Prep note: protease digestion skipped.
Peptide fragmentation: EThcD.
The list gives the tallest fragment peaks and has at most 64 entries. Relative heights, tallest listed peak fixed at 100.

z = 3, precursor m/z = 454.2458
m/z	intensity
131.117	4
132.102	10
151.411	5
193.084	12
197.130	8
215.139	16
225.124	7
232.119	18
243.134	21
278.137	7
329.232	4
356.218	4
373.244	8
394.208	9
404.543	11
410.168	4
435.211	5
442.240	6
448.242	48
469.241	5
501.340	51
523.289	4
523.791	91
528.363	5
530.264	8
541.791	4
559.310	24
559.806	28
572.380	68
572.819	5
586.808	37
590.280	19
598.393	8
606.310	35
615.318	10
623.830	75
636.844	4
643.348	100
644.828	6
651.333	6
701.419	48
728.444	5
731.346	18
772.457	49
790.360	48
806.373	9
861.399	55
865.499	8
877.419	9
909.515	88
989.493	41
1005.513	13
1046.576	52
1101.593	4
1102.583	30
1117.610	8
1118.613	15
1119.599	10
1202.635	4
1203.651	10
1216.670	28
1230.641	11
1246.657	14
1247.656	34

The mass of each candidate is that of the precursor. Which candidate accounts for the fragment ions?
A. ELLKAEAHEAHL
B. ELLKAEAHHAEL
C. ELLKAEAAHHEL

The answer is ELLKAEAHHAEL, option B.

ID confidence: 0.99
Peak assignments:
523.791	c9(2+)
909.515	c8
623.830	c11(2+)
572.380	c5
861.399	z8
1046.576	c9
501.340	c4
772.457	c7
448.242	prec-H2O(3+)
701.419	c6
790.360	z7
989.493	z9
1102.583	z10
1216.670	z11+H
559.806	y10(2+)
559.310	c10(2+)
243.134	b2
590.280	z5
215.139	a2
1246.657	c11
1005.513	y9
615.318	b11(2+)
132.102	y1
877.419	y8
806.373	y7
373.244	c3
1117.610	c10
225.124	b2-H2O
469.241	y4
541.791	b10-H2O(2+)
356.218	b3